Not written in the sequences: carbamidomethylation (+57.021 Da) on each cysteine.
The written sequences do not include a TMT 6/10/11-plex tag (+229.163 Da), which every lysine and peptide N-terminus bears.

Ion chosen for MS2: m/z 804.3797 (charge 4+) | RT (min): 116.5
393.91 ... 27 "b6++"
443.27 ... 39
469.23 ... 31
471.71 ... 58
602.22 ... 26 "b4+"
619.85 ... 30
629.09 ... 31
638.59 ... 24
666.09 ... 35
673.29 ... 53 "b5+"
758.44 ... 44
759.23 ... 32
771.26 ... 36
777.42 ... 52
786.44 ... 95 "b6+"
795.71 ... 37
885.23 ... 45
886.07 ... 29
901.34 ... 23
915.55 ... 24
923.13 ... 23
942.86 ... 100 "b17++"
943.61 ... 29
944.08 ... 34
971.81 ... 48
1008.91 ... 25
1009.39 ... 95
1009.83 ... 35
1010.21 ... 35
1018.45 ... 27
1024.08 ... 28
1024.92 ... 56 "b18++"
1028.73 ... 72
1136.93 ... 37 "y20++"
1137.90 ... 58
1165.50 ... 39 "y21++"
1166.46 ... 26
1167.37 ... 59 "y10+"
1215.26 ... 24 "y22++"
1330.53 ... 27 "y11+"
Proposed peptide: EATAALVGPDAGREM(+15.99)AVYFDYICSGLGN plus a sodium ion in place of a proton (+21.982 Da), site not determined (confidence 40%)

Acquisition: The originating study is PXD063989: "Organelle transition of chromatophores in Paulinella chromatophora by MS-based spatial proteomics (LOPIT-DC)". The sample was obtained from Paulinella chromatophora. Spatial proteomics (LOPIT-DC) of the amoeba Paulinella chromatophora to map protein localisation, including the recently acquired photosynthetic chromatophore organelle. Four independent cultures were lysed and fractionated by differential ultracentrifugation into 10 fractions plus whole cell lysate, which were TMT-labelled and pooled per replicate. Experimental condition: material: cells; channels: 10 differential centrifugation fractions plus whole cell lysate. Proteins were digested with trypsin. For these measurements the instrument was Orbitrap Fusion Lumos and fragmentation was done by CID. Expect fragment mass errors of up to 0.5 m/z.